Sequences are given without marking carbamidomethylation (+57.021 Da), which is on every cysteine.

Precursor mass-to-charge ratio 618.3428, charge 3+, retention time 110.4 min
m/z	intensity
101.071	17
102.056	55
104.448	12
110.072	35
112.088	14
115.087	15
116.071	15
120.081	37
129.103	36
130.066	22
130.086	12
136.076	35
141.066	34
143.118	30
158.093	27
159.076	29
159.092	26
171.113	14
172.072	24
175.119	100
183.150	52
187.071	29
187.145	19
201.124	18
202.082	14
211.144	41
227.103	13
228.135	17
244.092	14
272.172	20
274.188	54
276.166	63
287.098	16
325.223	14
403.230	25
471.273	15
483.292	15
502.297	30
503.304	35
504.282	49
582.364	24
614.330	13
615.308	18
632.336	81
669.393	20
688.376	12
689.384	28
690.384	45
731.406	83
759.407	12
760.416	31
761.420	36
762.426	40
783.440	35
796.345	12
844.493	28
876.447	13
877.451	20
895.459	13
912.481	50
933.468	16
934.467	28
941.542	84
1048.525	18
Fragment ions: 175.119: y1 | 276.166: y2 | 504.282: y4 | 632.336: y5 | 731.406: y6 | 844.493: y7 | 941.542: y8 | 471.273: y8²⁺ | 325.223: b3 | 483.292: b5 | 582.364: b6 | 669.393: b7 | 783.440: b8 | 912.481: b9 | 158.093: y1-NH3 | 614.330: y5-H2O | 615.308: y5-NH3 | 895.459: b9-NH3 | 101.071: immonium Q | 102.056: immonium E | 112.088: immonium R-NH3
Candidate sequences:
1) KPVASVSNEPLVQVETR	very high
PTMs: none
Mass error: +0.6 ppm
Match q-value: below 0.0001
Observed mass: 1852.007 Da
Residues whose order the peaks leave open: K1-V3, A4-S5, V14-E15

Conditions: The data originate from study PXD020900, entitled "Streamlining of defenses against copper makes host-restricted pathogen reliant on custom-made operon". The biological source of the sample is Bordetella bronchiseptica. Conditions of this sample: material: cells; medium: Stainer-Scholte medium. Digest: trypsin. Which instrument? Q Exactive.